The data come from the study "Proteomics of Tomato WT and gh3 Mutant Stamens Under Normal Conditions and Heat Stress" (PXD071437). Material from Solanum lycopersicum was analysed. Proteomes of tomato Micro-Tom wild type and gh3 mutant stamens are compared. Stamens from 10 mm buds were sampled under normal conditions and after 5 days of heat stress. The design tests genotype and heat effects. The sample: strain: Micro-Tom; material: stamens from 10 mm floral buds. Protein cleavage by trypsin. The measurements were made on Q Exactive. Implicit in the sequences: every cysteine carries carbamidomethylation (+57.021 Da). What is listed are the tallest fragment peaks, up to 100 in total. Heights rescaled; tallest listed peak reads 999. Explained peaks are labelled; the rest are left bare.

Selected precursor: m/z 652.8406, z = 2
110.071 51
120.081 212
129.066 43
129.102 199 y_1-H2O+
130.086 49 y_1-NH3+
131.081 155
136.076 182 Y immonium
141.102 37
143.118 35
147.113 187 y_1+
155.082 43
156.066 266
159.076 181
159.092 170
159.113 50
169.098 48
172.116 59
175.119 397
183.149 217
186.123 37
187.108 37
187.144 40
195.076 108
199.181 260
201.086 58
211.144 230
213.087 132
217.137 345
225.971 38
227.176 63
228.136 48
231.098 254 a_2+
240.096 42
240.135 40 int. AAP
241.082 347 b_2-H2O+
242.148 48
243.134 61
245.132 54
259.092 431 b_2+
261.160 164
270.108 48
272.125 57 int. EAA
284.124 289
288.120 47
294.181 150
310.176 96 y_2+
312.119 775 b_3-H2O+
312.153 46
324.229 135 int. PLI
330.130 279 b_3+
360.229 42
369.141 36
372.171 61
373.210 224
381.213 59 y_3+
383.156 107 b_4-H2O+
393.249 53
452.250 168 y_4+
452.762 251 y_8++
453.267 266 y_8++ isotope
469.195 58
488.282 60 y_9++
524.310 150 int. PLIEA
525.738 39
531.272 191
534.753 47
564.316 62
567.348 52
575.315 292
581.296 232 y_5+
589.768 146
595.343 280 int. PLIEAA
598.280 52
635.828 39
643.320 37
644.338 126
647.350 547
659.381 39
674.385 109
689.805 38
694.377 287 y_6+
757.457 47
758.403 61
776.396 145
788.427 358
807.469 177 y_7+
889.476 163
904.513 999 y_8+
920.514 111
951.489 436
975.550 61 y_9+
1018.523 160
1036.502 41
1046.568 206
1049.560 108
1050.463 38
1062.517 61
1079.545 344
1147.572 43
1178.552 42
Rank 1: EEAAPLIEAAYK
Confidence: very strong, 99%
PTMs: none; Molecular formula: C59H93N13O20; Calculated mass: 1303.6660 Da; Source protein: Eukaryotic translation initiation factor 3 subunit A (A0A3Q7HZS6); Residues: 696-707; Protein's organism: Solanum lycopersicum; Observed mass: 1303.667 Da; Order not fixed by the main ion series: none